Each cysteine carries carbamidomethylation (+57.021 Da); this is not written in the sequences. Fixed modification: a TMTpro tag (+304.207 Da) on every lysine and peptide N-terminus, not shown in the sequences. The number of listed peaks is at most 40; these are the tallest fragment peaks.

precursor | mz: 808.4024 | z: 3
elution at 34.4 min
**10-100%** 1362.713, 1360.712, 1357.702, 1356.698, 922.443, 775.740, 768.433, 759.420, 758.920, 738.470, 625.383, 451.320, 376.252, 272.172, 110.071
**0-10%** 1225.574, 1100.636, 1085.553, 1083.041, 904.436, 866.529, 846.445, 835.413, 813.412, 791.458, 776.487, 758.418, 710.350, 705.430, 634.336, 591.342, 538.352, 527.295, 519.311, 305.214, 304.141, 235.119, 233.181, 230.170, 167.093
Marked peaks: 110.071 = imm H, 305.214 = tag ion, 451.320 = y1, 519.311 = b2, 538.352 = y2, 625.383 = y3, 634.336 = b3, 738.470 = y4, 775.740 = prec-H3PO4³⁺, 835.413 = b6, 846.445 = y14-H3PO4²⁺, 866.529 = y5, 904.436 = b7-H2O, 922.443 = b7, 1100.636 = y7, 1225.574 = b10-H3PO4
Proposed peptide: VDDGSGSPHS(ph)PHQLSSK
Posterior probability: 95%
Also possible: nothing close
Mods: phosphorylation on S10
Elemental formula: C87[13C]14H162N25[15N]4O37P
Backbone bonds with an ion: 10 of 16
Protein: Serine/threonine-protein kinase WNK1 (WNK1, Q9H4A3)
Position in protein: 2023-2039
Measured neutral mass: 2422.185 Da

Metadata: The sample analysed here came from Homo sapiens. Sample conditions: strain: HEC-50B; material: cells; time: 12 days culture; extract: phosphopeptides (Fe-NTA enrichment); mixed conditions: wild type and MAPK14 knockout, 2D monolayer and 3D spheroid; fraction: 4. Proteins were subjected to digestion with trypsin. The mass spectrometer used was Orbitrap Exploris 480, with HCD as the fragmentation method.